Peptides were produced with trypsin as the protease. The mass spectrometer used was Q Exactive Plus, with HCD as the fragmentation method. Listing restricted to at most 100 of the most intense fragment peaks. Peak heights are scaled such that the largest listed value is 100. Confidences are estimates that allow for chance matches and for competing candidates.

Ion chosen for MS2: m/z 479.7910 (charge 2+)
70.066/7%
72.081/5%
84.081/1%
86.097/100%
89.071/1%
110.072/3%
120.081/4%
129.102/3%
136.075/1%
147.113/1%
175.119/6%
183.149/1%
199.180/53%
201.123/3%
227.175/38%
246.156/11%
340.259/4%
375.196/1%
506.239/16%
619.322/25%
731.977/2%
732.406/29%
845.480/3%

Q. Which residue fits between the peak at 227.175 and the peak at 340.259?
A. Gap of 113.084 observed, consistent with residue mass 113.084 for leucine or isoleucine (L/I).

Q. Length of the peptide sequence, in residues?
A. Residue count: 8.

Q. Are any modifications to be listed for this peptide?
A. No, none.

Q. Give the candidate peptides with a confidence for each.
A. LLILMEAR [confident, 99%]

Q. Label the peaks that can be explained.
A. {"immonium L/I": 86.097, "y1": 175.119, "a2": 199.180, "b2": 227.175, "y2": 246.156, "b3": 340.259, "y3": 375.196, "y4": 506.239, "y5": 619.322, "y6": 732.406}

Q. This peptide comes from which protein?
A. Isoleucine--tRNA ligase, cytoplasmic (IARS1, P41252), residues 255 to 262.

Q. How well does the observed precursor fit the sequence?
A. The mass error is -0.7 ppm, as the calculated m/z is 479.7913.

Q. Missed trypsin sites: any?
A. Missed cleavages: none.